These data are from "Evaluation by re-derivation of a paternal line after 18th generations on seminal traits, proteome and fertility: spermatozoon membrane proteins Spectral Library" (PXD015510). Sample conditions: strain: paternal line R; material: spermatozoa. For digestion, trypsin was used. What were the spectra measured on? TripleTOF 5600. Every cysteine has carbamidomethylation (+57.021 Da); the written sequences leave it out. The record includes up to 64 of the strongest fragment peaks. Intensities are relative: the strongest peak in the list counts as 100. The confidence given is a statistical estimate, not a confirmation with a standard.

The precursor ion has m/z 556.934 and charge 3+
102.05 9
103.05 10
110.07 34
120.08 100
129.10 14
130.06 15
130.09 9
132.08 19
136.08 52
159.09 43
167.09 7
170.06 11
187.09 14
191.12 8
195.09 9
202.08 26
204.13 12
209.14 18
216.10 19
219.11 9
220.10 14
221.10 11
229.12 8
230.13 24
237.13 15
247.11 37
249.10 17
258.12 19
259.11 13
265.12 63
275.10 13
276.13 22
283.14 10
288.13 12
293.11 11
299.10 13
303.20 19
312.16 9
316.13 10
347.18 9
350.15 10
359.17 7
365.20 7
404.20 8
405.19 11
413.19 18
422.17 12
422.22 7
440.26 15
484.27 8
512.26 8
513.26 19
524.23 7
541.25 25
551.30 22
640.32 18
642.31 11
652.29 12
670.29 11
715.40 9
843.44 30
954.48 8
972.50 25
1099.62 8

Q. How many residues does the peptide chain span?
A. Number of residues: 14.

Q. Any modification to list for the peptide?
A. No modifications to list.

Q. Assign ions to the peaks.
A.
- y2, 204.13
- y3, 303.20
- y4, 440.26
- y6, 715.40
- y8, 843.44
- y8(2+), 422.22
- y9, 972.50
- b2, 293.11
- y1-17, 130.09
- y5-17, 551.30
- y9-18, 954.48
- b2-18, 275.10
- b3-18, 422.17
- a1, 102.05
- a2, 265.12
- int FA-28, 191.12
- int FA, 219.11
- int AW-28, 230.13
- int HV, 237.13
- int AW, 258.12
- int FQ, 276.13
- int WE-28, 288.13
- int WE, 316.13
- int FAW, 405.19
- int FQH, 413.19
- Imm-H, 110.07
- Imm-F, 120.08
- Imm-Y, 136.08
- Imm-W, 159.09

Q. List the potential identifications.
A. EYFAWEGAFQHVGK
Match confidence: 0.99
Other contenders: none

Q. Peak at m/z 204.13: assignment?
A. The peak at m/z 204.13 is the ion y2, which here means the last 2 residues (GK), charge 1+.

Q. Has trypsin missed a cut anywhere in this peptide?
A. It has none.

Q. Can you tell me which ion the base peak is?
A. The peak at m/z 120.08 is assigned to Imm-F, which represents the immonium ion of phenylalanine.

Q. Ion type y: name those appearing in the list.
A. y2, y3, y4, y6, y8 and y9.